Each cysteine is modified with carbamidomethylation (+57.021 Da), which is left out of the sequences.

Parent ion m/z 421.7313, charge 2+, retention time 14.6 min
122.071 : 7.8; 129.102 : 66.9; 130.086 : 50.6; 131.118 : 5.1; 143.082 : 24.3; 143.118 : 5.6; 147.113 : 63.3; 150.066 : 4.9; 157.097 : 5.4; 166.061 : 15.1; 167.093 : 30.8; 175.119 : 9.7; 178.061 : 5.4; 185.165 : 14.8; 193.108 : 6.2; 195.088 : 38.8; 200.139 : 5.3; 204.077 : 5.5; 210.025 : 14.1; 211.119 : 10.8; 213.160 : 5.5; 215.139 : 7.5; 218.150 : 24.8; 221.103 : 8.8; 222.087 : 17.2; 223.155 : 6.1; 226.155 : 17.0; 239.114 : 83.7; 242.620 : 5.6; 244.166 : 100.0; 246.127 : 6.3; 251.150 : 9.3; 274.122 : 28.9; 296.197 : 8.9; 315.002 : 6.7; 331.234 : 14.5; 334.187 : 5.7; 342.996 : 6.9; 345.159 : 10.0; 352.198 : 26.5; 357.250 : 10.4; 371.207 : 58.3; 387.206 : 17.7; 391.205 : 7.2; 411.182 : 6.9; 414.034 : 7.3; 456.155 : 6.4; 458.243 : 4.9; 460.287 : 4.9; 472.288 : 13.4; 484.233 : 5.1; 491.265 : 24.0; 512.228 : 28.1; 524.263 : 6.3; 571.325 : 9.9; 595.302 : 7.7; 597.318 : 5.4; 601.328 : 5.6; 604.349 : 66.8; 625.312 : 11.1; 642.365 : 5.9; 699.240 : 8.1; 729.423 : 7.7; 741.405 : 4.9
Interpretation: THLCLAK 99%
Modified residues: only the fixed ones
Formula: C36H63N11O10S
Calculated monoisotopic mass: 841.4480 Da
Precursor mass error: +0.0 ppm
Matched intensity: 59%
Backbone bonds with an ion: 6 of 6
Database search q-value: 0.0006
Neutral mass: 841.448 Da
Termini: one end was not made by the enzyme
Peak annotations: 129.102 (y1-18) | 130.086 (y1-17) | 147.113 (y1) | 200.139 (y2-18) | 211.119 (a2) | 218.150 (y2) | 221.103 (b2-18) | 223.155 (int HL-28) | 239.114 (b2) | 246.127 (int LC-28) | 251.150 (int HL) | 274.122 (int LC) | 331.234 (y3) | 334.187 (b3-18) | 345.159 (int CLA) | 352.198 (b3) | 371.207 (y6^2) | 387.206 (int LCL) | 411.182 (int HLC) | 458.243 (int LCLA) | 484.233 (a4) | 491.265 (y4) | 512.228 (b4) | 524.263 (int HLCL) | 597.318 (a5) | 604.349 (y5) | 625.312 (b5) | 741.405 (y6)

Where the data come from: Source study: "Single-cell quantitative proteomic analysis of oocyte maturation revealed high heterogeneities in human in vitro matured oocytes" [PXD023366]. The sample analysed here came from Homo sapiens. Conditions of this sample: material: oocyte (single cell); time: germinal vesicle stage; treatment: none (immature). Protein digestion was performed with trypsin. Peptides were fragmented with HCD and the spectra were recorded on Q Exactive HF.